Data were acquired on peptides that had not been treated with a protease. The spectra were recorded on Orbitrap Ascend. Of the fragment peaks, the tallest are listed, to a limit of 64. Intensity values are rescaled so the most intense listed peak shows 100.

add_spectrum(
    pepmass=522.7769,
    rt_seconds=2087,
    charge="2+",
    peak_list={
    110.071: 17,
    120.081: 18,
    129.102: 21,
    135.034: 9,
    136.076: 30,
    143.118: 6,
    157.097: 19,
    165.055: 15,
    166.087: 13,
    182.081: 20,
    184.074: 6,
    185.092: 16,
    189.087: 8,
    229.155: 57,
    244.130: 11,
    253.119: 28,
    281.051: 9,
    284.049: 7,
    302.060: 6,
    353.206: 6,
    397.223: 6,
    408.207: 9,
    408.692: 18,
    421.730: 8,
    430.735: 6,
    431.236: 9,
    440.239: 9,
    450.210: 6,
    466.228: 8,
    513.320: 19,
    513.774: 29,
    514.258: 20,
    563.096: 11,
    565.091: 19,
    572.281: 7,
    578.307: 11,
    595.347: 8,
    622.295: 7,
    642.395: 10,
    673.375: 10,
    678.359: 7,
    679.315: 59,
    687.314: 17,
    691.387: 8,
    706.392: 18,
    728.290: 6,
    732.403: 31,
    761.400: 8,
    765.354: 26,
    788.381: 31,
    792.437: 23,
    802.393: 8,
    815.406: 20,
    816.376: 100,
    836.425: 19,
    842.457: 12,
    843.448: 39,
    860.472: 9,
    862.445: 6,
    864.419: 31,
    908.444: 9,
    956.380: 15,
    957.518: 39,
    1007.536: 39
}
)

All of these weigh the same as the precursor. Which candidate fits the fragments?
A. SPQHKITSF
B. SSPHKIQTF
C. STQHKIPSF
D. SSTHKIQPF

Answer: A, SPQHKITSF. The number of matched b and y ions is 13 for A, 3 for B, 6 for C and 3 for D.

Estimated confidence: 99%
Fragment ions:
110.071 immonium H
120.081 immonium F
157.097 a2
166.087 y1
185.092 b2
253.119 y2
421.730 y7-H2O(2+)
430.735 y7(2+)
431.236 b8-H2O(2+)
440.239 b8(2+)
450.210 b4
513.774 precursor-H2O(2+)
578.307 b5
595.347 y5
673.375 b6-H2O
691.387 b6
732.403 y6
792.437 b7
842.457 y7-H2O
860.472 y7
862.445 b8-NH3
957.518 y8